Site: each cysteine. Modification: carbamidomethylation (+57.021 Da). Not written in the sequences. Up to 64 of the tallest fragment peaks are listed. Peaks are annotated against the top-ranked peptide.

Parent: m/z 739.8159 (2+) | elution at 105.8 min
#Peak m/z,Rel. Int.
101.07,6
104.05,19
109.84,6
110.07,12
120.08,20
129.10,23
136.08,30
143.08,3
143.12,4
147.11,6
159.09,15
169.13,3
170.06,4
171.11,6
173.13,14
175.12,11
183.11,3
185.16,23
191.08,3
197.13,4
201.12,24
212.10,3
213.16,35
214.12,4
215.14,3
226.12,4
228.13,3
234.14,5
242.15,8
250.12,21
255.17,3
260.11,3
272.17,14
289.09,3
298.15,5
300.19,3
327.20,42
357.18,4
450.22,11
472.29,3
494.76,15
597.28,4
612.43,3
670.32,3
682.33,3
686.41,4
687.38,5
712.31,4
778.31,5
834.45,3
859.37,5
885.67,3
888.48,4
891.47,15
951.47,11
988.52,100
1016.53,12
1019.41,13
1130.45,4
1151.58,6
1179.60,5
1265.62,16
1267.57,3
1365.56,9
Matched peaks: y1 147.11; y2 234.14; y4 450.22; y5 597.28; y6 712.31; y7 859.37; y8 1019.41; y11 1365.56; b2 201.12; b9 1130.45; y1-H2O 129.10; b2-H2O 183.11; a2 173.13; imm(Q) 101.07; imm(M) 104.05; imm(F) 120.08
Interpretation: ISMQCFDFTDSK
How sure: 0.99
Next best: none
Calculated monoisotopic mass: 1477.6218 Da
Matched intensity: 25%
Bond coverage: 10 of 11
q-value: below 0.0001
Protein match: Intermembrane lipid transfer protein VPS13C (VPS13C, Q709C8)
Location: 1477-1488
Neutral mass: 1477.617 Da
Order taken from the database: M3-Q4

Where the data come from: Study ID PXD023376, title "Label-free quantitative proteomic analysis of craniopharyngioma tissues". Taxonomy: Homo sapiens. Digestion enzyme: trypsin. Instrument: Q Exactive Plus (fragmentation by HCD).